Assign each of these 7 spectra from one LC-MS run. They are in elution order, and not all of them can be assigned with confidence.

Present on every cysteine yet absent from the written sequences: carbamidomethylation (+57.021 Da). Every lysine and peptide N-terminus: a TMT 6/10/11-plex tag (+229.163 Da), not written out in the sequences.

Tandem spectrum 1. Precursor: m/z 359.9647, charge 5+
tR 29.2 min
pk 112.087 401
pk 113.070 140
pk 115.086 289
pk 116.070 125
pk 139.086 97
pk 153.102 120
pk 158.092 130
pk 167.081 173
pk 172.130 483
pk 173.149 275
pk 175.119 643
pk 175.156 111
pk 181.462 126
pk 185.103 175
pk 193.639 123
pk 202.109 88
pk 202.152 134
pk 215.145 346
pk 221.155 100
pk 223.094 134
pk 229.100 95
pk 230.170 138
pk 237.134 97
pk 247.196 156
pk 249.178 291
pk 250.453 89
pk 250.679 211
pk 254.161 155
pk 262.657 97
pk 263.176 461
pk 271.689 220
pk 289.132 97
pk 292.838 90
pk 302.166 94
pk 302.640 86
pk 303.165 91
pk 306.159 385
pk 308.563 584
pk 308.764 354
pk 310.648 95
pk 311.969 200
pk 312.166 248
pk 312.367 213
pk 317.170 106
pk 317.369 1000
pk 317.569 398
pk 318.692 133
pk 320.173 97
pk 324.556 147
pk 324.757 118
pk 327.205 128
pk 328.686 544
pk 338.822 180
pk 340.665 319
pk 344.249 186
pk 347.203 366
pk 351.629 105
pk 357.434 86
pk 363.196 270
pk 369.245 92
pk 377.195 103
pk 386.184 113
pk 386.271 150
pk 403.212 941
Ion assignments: none made
Rank 1: not identified
Neutral mass: 1794.787 Da

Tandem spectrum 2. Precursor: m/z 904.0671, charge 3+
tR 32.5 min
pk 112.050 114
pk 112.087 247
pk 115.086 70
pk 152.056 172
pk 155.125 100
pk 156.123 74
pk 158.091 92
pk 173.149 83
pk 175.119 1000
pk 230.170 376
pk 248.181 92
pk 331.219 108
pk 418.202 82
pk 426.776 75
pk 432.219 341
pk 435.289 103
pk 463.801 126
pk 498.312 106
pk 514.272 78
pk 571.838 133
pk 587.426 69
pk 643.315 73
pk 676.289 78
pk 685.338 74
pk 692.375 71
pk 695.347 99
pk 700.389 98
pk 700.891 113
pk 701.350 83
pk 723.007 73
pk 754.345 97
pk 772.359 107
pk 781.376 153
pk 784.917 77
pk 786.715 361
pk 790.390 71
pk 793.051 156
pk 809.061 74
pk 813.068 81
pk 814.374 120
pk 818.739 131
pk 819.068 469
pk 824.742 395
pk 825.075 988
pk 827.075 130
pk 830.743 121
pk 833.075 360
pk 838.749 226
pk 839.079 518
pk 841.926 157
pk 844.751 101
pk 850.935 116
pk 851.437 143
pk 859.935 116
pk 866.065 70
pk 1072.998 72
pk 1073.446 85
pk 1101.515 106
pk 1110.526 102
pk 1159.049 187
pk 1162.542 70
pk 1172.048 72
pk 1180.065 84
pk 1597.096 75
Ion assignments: none made
Rank 1: no peptide assigned
Neutral mass: 2709.179 Da

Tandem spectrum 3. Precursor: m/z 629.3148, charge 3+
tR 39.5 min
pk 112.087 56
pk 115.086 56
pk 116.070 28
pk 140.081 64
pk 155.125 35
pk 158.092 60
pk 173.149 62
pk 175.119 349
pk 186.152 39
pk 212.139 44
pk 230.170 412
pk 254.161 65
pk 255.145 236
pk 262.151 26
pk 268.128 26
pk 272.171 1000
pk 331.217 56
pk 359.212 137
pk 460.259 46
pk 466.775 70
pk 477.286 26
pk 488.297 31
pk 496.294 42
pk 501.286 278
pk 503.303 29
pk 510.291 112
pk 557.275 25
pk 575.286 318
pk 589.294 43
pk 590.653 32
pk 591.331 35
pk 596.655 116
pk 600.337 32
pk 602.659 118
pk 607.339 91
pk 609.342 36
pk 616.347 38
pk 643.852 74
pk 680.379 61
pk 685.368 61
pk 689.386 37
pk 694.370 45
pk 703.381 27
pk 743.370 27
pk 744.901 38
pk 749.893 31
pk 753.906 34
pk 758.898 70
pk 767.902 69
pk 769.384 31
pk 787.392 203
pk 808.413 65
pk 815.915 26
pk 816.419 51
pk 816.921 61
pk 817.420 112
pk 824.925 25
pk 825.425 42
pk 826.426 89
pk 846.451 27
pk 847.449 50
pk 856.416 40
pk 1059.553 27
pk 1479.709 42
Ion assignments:
175.12 → y1+
272.17 → y2+
589.29 → y5+
787.39 → y7+
359.21 → b1+
460.26 → b2+
575.29 → b3+
466.78 → b4++
743.37 → b9++
856.42 → b11++
158.09 → y1-NH3+
254.16 → y2-H2O+
255.15 → y2-NH3+
769.38 → y7-H2O+
607.34 → y9-H3PO4++
557.28 → b3-H2O+
501.29 → b5-H3PO4++
600.34 → b7-H3PO4++
643.85 → b8-H3PO4++
694.37 → b9-H3PO4++
758.90 → b10-H3PO4++
331.22 → a1+
596.66 → precursor-H3PO4+++
112.09 → immonium R-NH3
230.17 → tag ion
Rank 1: ETDKS[+79.9663]PTSTEPR (99%)
Modifications: phosphorylation on S5; Precursor mass error: -0.5 ppm; Protein: Centriole, cilia and spindle-associated protein (CCSAP, Q6IQ19); Location: 141-152; Neutral mass: 1884.923 Da; Stretches of unproven order: P6-T7, S8-T9

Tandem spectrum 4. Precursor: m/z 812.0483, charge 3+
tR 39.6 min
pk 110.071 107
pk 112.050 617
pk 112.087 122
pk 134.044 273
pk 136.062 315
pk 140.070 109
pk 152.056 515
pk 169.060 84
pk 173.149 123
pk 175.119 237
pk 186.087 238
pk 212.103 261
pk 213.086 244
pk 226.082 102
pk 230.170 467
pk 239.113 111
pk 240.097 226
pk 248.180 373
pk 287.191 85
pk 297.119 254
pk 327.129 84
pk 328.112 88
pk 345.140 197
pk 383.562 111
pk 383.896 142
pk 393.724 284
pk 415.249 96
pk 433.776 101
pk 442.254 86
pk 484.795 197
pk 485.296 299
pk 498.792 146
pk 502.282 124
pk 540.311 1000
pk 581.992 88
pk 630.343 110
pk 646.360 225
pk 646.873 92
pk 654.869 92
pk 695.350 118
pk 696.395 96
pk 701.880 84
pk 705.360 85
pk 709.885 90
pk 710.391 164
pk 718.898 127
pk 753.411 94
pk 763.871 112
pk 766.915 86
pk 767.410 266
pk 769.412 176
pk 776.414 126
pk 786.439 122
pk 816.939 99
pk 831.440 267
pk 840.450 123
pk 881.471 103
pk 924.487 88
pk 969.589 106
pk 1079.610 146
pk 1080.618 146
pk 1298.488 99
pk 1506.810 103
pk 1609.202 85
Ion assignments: none made
Rank 1: no reliable match
Neutral mass: 2433.123 Da

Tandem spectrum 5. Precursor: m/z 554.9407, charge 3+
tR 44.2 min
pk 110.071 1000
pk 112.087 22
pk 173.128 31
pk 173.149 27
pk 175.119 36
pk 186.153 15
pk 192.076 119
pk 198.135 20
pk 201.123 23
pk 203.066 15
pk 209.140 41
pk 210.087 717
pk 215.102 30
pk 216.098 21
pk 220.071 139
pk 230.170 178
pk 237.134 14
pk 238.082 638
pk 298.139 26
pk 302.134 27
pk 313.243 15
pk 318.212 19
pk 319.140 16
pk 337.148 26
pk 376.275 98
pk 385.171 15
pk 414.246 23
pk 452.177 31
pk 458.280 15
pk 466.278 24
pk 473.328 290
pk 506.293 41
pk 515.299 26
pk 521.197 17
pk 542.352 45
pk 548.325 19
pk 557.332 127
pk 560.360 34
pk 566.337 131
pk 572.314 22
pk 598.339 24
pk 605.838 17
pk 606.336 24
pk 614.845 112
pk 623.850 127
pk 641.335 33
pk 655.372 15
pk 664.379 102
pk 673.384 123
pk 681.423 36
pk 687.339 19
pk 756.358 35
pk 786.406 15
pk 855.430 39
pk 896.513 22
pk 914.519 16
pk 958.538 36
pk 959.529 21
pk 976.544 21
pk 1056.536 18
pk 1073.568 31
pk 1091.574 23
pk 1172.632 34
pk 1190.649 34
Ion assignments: none made
Rank 1: not identified
Neutral mass: 1661.800 Da

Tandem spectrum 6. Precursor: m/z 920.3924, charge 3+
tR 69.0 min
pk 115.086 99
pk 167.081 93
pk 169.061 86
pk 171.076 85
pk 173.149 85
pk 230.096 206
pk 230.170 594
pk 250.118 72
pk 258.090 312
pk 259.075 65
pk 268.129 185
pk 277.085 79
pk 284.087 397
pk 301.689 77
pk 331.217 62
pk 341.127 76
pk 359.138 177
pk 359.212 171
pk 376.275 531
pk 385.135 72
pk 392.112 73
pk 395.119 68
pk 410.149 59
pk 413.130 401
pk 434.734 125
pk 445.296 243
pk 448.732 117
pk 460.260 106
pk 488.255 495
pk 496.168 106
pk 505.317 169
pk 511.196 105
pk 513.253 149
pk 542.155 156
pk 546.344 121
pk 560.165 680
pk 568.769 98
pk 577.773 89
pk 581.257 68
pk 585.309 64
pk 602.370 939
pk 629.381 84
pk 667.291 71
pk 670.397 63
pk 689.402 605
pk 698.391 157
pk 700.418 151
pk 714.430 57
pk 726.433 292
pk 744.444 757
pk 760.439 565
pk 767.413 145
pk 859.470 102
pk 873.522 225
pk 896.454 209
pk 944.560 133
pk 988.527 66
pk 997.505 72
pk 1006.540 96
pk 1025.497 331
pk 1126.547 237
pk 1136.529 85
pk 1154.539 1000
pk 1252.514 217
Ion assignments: none made
Rank 1: unidentified
Neutral mass: 2758.155 Da

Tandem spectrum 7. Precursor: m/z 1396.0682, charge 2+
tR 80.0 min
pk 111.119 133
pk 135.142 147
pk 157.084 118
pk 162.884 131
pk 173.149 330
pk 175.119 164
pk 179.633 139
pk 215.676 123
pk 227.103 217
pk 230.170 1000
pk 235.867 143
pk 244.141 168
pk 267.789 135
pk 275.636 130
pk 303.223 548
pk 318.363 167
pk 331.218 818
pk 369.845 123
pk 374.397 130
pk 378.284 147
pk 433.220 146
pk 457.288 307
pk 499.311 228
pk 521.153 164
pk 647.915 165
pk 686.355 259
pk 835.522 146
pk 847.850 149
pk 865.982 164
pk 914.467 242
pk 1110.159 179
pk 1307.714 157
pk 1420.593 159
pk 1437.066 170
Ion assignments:
175.12 → y1+
331.22 → b1+
686.36 → b4+
914.47 → b6+
244.14 → y2-H3PO4+
499.31 → y4-H3PO4+
303.22 → a1+
230.17 → tag ion
Rank 1: TPEELDDS[+79.9663]DFETEDFDVRS[+79.9663]R (70%) or TPEELDDSDFET[+79.9663]EDFDVRS[+79.9663]R (20%)
The site of the modification is ambiguous.
Protein: Catenin alpha-1 (CTNNA1, P35221); Location: 634-653; Neutral mass: 2790.122 Da

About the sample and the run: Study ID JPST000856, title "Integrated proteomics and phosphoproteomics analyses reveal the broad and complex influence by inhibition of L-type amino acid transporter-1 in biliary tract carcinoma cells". This one is from Homo sapiens. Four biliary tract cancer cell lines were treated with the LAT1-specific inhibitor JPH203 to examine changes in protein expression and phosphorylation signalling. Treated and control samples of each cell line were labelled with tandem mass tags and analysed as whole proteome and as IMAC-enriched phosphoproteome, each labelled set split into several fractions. Digestion of the proteins employed trypsin. The mass spectrometer used for acquisition was Q Exactive.